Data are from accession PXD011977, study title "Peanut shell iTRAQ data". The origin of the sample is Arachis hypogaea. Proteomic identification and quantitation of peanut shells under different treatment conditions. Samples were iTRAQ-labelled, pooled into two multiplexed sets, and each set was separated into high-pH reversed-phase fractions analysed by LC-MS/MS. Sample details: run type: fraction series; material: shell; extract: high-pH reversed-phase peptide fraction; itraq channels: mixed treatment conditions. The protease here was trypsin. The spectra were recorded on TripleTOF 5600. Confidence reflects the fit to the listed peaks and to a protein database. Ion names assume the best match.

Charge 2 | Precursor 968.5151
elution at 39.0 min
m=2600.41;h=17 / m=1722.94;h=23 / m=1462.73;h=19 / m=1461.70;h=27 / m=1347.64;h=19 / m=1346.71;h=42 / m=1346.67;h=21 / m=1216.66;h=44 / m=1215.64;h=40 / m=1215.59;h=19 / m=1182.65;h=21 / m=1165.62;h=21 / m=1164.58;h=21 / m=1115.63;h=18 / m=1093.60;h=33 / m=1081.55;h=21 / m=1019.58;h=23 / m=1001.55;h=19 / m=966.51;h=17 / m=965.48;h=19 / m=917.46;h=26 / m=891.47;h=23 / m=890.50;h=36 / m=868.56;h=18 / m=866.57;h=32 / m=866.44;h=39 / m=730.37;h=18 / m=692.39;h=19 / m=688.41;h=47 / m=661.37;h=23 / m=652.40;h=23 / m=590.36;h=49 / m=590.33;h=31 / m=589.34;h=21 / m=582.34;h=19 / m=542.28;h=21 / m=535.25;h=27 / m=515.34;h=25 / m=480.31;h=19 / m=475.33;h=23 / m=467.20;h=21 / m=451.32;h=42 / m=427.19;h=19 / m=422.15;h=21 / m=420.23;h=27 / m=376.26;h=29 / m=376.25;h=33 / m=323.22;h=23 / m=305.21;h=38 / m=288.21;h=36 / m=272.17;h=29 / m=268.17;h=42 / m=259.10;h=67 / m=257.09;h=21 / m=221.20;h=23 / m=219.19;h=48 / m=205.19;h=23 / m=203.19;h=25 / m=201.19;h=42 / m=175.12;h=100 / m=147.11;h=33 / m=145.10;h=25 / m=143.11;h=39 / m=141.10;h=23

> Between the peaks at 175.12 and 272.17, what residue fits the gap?
Spacing 97.05 -> proline (P), residue mass 97.05.

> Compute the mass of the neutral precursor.
1935.016 Da, obtained as 2 × (m/z − 1.00728).

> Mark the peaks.
175.12 -> y1; 272.17 -> y2; 376.25 -> b1; 589.34 -> y5; 688.41 -> y6; 1215.64 -> y11; 1346.67 -> y12; 1461.70 -> y13

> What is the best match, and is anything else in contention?
[+304.2054]-AVDMPLDSDVFAVPR - 0.99